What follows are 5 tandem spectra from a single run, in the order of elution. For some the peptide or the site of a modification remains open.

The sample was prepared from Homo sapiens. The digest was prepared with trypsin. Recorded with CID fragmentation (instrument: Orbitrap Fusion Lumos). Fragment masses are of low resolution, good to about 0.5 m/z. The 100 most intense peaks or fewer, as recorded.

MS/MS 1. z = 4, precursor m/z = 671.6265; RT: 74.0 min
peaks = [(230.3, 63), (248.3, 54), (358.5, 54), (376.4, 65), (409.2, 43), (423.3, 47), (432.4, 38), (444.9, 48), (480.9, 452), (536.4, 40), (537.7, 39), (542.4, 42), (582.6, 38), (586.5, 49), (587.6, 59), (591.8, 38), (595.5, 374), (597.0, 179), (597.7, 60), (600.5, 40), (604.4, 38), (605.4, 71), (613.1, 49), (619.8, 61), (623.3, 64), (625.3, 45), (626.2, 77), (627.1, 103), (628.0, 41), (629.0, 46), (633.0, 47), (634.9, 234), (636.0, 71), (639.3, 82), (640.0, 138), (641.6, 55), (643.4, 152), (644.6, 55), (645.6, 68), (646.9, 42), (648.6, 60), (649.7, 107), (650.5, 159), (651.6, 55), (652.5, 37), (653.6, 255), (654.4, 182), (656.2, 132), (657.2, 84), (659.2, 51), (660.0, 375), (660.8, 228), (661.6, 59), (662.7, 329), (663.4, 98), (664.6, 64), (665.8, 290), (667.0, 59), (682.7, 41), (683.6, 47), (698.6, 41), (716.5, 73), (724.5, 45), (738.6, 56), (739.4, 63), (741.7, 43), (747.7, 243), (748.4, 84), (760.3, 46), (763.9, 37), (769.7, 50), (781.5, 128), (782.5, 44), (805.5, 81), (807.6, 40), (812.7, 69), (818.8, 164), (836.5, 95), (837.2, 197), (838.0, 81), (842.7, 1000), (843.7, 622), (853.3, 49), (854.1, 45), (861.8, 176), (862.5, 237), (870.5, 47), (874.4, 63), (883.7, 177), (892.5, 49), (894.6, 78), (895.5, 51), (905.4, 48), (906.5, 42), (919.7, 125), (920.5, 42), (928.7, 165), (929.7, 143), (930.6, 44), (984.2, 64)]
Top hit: (tmt)-K(tmt)EEDNDEIK(tmt)IGTSC(cam)K(tmt) with an M+1 precursor (confidence 99%)
Assigned peaks: b4++ (480.9), b7++ (660.0), b6++ (595.5), y9++ (747.7), b10+++ (634.9), y11++ (861.8), y5 (781.5), y12++ (919.7), y6 (894.6), y1 (376.4), y3 (623.3), b1 (587.6), y6 isotope (895.5), y4 (724.5), y5 isotope (782.5), y2 (536.4)

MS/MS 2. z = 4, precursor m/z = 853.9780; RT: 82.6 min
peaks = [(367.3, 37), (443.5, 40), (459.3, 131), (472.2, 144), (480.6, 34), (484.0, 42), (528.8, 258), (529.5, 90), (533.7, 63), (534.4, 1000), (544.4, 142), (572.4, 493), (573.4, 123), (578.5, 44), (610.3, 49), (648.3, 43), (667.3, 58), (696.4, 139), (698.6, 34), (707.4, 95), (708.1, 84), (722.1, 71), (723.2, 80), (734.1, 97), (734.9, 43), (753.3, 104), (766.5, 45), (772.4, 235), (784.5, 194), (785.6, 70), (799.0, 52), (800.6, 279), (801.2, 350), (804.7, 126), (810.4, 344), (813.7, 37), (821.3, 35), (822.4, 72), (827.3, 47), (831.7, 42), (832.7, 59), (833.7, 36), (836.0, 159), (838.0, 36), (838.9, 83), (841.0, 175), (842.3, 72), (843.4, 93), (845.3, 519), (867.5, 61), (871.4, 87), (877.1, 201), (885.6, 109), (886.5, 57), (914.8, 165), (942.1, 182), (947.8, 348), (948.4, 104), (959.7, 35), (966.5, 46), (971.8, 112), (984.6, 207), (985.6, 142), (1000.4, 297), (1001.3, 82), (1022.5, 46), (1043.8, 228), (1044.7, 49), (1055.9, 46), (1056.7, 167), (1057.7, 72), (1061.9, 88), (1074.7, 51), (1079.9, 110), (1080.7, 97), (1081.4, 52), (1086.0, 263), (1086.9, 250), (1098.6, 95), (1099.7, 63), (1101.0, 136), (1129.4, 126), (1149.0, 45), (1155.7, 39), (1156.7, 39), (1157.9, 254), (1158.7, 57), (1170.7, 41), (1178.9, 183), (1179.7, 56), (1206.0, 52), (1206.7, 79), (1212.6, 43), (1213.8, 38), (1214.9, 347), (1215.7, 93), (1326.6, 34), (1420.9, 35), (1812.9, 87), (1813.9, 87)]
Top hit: (tmt)-TQIPDTVNGGNSGNLDGEK(tmt)PPEK(tmt)K(tmt) with an M+1 precursor (confidence 98%)
Assigned peaks: b3 (572.4), y21+++ (947.8), y17++ (1214.9), y17+++ (810.4), y12++ or b18++ (1000.4), y8++ (800.6), y5++ (528.8), y16++ (1157.9), y16+++ or y7++ (772.4), y13++ (1043.8), b7 (984.6), y19+++ (877.1), b5 (784.5), b19++ (1178.9), y5 (1056.7), y10++ (914.8), b7 isotope (985.6), a3 (544.4), y13+++ (696.4), y14++ (1101.0), b2 (459.3), y15++ (1129.4), b3 isotope (573.4), y11++ (971.8), b6 (885.6), y15+++ (753.3), b8 (1098.6), b12++ or y6++ (707.4), y18+++ (843.4), b16 (1812.9), b16 isotope (1813.9), y5 isotope (1057.7), b5 isotope (785.6), b8 isotope (1099.7), b6-H2O (867.5), b6 isotope (886.5), b7-H2O (966.5), b10 (1212.6), b9 (1155.7), b10 isotope (1213.8), y2++ (367.3), y21++ (1420.9), y4 (959.7), y4++ (480.6), b11 (1326.6)

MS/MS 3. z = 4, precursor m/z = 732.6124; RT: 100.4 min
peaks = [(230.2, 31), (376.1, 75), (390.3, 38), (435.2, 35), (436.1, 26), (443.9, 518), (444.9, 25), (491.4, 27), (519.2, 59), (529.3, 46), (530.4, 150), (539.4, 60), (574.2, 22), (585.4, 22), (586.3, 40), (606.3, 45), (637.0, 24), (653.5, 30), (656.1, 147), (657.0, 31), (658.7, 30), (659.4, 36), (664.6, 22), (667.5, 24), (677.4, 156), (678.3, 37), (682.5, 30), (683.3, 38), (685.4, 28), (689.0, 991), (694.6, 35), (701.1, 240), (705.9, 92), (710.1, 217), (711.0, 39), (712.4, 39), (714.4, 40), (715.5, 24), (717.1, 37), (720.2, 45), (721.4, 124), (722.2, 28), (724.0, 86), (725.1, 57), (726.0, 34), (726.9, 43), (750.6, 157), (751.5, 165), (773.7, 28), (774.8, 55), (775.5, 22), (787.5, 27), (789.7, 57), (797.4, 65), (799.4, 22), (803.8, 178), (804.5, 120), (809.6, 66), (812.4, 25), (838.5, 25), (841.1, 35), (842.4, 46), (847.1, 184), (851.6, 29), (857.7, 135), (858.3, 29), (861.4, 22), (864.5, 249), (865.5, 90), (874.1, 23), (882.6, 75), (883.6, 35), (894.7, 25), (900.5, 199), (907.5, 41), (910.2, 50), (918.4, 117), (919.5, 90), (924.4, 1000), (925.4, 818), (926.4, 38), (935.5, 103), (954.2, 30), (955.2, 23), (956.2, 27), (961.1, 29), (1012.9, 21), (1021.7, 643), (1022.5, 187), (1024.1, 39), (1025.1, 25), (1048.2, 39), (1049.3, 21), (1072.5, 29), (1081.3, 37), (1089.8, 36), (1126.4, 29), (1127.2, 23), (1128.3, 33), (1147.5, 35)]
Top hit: (tmt)-C(cam)ESAPGC(cam)GVWQRPVIDNPNYK(tmt) + a sodium ion in place of a proton (+21.982 Da) (site open) (confidence 90%)
Assigned peaks: y5 (864.5), y20+++ (847.1), y19+++ (803.8), y17+++ (751.5), y4 (750.6), b4 (677.4), y9++ (656.1), y5 isotope (865.5), y2 (539.4), b2 (519.2), b3 (606.3), b1 (390.3), b4 isotope (678.3), b9 (1147.5), y3 (653.5)

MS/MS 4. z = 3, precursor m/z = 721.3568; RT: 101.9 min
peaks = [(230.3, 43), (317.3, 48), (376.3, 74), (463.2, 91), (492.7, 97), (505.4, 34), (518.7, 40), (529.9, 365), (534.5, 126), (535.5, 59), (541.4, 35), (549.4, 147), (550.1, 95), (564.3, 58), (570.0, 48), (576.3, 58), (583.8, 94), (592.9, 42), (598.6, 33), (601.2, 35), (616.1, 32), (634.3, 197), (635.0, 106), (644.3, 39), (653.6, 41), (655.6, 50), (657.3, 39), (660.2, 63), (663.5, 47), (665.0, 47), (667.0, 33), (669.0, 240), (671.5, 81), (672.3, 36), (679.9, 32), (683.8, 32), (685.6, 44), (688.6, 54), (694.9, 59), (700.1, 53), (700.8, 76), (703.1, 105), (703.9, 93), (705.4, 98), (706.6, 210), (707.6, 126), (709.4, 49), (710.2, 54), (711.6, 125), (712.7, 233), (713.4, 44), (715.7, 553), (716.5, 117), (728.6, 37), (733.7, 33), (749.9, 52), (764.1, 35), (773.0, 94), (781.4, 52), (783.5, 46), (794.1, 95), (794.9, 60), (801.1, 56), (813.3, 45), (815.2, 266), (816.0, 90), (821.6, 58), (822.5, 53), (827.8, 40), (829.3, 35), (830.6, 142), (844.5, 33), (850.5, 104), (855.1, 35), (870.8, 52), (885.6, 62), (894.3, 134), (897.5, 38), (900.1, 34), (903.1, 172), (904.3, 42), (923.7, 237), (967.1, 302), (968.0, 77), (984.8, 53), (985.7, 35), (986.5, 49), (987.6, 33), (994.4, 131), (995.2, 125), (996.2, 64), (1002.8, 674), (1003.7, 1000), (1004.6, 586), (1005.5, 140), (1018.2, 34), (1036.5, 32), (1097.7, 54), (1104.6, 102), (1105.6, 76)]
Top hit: (tmt)-SWVNQMESQTGEASK(tmt) + a sodium ion in place of a proton (+21.982 Da) (site open) (confidence 40%)
Assigned peaks: p-H2O+++ (715.7), b12++ (815.2), y14++ (923.7), y13++ (830.6), b14++ (894.3), y3 (534.5), b13++ (850.5), y2 (463.2), b9++ (671.5), y1 (376.3), y3 isotope (535.5), b1 (317.3), y4 (663.5), b5 (844.5), y8 (1036.5)

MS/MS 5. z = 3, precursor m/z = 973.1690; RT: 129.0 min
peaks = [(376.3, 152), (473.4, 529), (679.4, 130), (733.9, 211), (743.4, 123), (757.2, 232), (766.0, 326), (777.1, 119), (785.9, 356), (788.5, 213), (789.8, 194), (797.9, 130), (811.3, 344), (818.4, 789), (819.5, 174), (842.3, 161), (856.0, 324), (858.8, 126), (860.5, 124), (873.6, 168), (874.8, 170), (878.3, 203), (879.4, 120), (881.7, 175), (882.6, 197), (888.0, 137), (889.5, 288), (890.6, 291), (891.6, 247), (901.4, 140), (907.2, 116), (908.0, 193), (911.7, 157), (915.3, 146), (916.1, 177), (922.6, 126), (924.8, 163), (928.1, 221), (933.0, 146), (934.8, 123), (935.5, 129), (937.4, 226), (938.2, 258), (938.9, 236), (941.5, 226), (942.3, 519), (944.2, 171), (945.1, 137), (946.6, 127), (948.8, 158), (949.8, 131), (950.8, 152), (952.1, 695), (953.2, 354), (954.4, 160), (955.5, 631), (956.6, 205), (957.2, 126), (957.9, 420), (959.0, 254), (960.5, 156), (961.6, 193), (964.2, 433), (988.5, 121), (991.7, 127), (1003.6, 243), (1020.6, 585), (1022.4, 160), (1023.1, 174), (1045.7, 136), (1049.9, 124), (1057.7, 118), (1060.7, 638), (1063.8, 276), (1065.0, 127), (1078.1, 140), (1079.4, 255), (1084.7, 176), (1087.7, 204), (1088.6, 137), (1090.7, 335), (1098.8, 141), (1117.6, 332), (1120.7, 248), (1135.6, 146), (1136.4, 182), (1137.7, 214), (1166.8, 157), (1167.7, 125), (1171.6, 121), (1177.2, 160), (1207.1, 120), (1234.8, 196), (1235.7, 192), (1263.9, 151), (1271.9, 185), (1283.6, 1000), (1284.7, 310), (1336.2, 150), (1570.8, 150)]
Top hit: none found